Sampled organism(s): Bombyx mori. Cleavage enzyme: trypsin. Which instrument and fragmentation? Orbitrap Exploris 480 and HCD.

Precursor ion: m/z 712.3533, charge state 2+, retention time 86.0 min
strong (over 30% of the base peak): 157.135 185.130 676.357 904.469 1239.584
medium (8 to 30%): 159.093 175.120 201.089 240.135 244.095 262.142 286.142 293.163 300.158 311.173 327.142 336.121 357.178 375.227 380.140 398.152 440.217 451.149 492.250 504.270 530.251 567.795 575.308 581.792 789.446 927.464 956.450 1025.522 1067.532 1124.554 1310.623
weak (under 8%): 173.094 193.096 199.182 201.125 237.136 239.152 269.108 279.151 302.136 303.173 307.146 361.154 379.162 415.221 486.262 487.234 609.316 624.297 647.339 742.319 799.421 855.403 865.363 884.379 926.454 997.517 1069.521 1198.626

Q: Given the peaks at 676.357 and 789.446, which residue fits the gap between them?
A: Observed 113.089, residue mass 113.084, matched to leucine or isoleucine (L/I).

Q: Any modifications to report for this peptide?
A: None.

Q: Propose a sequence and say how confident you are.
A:
* LADGYDLTAELDK [0.99]

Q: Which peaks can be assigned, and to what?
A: [(262.142, "y2"), (375.227, "y3"), (504.270, "y4"), (575.308, "y5"), (676.357, "y6"), (789.446, "y7"), (904.469, "y8"), (1067.532, "y9"), (1124.554, "y10"), (1239.584, "y11"), (1310.623, "y12"), (185.130, "b2"), (300.158, "b3"), (357.178, "b4"), (486.262, "y4-H2O"), (157.135, "a2"), (173.094, "TA internal"), (201.089, "AE internal"), (244.095, "ADG internal"), (302.136, "TAE internal"), (336.121, "DGY internal"), (415.221, "LTAE internal"), (451.149, "DGYD internal")]

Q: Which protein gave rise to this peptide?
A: Serpin domain-containing protein (692573, A0A8R2R4K6), residues 266 to 278.

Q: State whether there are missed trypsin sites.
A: None.

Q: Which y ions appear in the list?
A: y2, y3, y4, y5, y6, y7, y8, y9, y10, y11 and y12.

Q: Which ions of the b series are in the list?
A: b2, b3 and b4.